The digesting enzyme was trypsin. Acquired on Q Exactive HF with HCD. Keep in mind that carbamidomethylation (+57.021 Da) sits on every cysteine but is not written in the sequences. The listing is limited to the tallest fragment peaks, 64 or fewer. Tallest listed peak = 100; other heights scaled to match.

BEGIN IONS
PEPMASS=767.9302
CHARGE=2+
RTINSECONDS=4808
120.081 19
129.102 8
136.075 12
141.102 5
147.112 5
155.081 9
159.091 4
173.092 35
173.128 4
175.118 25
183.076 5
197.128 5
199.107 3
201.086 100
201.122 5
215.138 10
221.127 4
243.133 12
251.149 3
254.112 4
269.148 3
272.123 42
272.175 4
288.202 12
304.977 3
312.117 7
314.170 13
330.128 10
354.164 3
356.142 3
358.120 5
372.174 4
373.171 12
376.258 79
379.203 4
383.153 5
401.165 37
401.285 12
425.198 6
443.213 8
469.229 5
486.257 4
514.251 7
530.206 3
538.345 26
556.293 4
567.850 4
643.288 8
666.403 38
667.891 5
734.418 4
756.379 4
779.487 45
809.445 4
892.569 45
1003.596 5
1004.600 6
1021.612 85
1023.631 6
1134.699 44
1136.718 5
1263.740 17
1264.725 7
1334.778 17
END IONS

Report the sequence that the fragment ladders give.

Precursor m/z 767.9302, charge 2+, neutral mass 1533.846 Da.

y fragments, read from the C-terminus, starting with one water and one proton (19.018):
y1 175.118: +156.100 = R
y2 288.202: +113.084 = L/I
y3 401.285: +113.083 = L/I
y4 538.345: +137.060 = H
y5 666.403: +128.058 = Q
y6 779.487: +113.084 = L/I
y7 892.569: +113.082 = L/I
y8 1021.612: +129.043 = E
y9 1134.699: +113.087 = L/I
y10 1263.740: +129.041 = E
y11 1334.778: +71.038 = A
Intact peptide (MH+) less the final y ion: 200.08 = possibly A + E (order not shown)

Beginning at a proton (1.007), read the b ions from the N-terminus:
b2 201.086: +200.079 = possibly A + E (order not shown)
b3 272.123: +71.037 = A
b4 401.165: +129.042 = E
b5 514.251: +113.086 = L/I
b6 643.288: +129.037 = E
b7 756.379: +113.091 = L/I

What the steps support is <gap 200.079>AELELLQHLLR; they leave the rest open. Each L may be isoleucine.

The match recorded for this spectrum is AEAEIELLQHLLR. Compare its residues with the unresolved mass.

200.079: AE, 200.080 by calculation
The peptide's calculated mass is 1533.851 Da.

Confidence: secure, 99%
Interpreted peaks: [(201.086, "b2+"), (1021.612, "y8+"), (779.487, "y6+"), (892.569, "y7+"), (1134.699, "y9+"), (272.123, "b3+"), (666.403, "y5+"), (401.165, "b4+"), (173.092, "a2+"), (538.345, "y4+"), (175.118, "y1+"), (1334.778, "y11+"), (1263.740, "y10+"), (314.170, "int AEI"), (288.202, "y2+"), (243.133, "int EI"), (373.171, "a4+"), (401.285, "y3+"), (330.128, "int EAE"), (215.138, "int EI-CO"), (443.213, "int EAEI"), (643.288, "b6+"), (312.117, "int EAE-H2O"), (514.251, "b5+"), (1004.600, "y8-H2O+ 13C"), (183.076, "b2-H2O+"), (1003.596, "y8-H2O+"), (383.153, "b4-H2O+"), (667.891, "y11++"), (486.257, "a5+"), (567.850, "y9++"), (372.174, "int EIE"), (254.112, "b3-H2O+"), (756.379, "b7+"), (251.149, "int HL"), (354.164, "int EIE-H2O")]